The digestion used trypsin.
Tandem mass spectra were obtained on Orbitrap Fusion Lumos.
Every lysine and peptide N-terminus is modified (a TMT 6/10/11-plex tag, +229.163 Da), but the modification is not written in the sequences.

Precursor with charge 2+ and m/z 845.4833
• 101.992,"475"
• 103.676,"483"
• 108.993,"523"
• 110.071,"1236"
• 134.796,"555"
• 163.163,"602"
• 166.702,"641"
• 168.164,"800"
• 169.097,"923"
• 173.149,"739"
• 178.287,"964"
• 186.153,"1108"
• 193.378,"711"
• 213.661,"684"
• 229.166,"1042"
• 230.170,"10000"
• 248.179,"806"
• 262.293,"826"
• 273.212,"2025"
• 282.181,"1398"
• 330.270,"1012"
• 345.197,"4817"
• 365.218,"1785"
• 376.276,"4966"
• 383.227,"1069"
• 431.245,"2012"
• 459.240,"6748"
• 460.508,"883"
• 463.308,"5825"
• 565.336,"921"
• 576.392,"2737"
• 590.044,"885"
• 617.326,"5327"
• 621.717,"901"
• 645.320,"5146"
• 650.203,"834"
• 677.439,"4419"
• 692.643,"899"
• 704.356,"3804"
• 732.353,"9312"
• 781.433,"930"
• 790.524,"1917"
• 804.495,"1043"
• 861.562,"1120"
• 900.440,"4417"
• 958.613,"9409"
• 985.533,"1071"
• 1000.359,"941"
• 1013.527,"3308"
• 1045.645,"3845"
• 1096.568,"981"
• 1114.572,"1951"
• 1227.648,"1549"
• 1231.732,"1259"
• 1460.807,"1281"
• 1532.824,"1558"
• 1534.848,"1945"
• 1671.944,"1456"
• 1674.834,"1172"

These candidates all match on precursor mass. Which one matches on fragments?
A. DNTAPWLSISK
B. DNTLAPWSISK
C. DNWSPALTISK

C, sequence DNWSPALTISK.

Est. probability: 0.99
Peak assignments:
ion	m/z
y1	376.276
y2	463.308
y3	576.392
y4	677.439
y5	790.524
y6	861.562
y7	958.613
y8	1045.645
y9	1231.732
b1	345.197
b2	459.240
b3	645.320
b4	732.353
b6	900.440
b7	1013.527
b8	1114.572
b9	1227.648
b8-H2O	1096.568
a2	431.245
a3	617.326
a4	704.356
a7	985.533
int. PA	169.097
int. PAL	282.181
int. PALT	383.227
intact tag	230.170